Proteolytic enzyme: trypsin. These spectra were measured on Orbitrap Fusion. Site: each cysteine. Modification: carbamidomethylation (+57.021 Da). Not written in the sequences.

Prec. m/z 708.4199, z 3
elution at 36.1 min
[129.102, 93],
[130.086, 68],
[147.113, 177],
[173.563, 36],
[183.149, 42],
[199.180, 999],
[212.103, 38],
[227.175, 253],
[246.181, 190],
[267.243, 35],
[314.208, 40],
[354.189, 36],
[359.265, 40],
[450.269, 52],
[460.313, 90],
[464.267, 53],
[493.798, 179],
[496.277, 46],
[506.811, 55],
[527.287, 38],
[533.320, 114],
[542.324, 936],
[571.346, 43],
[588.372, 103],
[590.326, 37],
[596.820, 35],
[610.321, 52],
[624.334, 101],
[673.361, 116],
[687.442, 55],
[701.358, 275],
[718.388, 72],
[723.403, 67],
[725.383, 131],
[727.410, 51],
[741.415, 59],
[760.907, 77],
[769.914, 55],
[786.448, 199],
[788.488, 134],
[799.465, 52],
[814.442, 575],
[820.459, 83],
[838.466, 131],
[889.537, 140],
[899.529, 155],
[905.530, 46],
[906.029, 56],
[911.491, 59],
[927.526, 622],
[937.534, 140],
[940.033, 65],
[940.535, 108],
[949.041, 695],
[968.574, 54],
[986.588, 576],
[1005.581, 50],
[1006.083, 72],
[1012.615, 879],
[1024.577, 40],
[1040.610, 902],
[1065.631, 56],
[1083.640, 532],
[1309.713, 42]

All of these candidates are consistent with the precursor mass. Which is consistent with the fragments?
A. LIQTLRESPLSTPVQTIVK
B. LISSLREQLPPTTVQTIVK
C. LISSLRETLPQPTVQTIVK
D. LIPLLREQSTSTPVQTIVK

(B)

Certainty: confident
What each peak is:
* 129.102 = y1-H2O
* 130.086 = y1-NH3
* 147.113 = y1
* 199.180 = a2
* 227.175 = b2
* 246.181 = y2
* 314.208 = b3
* 359.265 = y3
* 460.313 = y4
* 464.267 = b8++
* 493.798 = y9++
* 496.277 = PPTTV internal
* 533.320 = y10-H2O++
* 542.324 = y10++
* 571.346 = y5-NH3
* 588.372 = y5
* 624.334 = PPTTVQ internal
* 687.442 = y6
* 727.410 = y13++
* 788.488 = y7
* 799.465 = b7
* 889.537 = y8
* 899.529 = a8
* 905.530 = y16++
* 906.029 = y16++ isotope
* 927.526 = b8
* 940.033 = y17-H2O++
* 940.535 = y17-NH3++
* 949.041 = y17++
* 968.574 = y9-H2O
* 986.588 = y9
* 1005.581 = y18++
* 1006.083 = y18++ isotope
* 1012.615 = a9
* 1040.610 = b9
* 1065.631 = y10-H2O
* 1083.640 = y10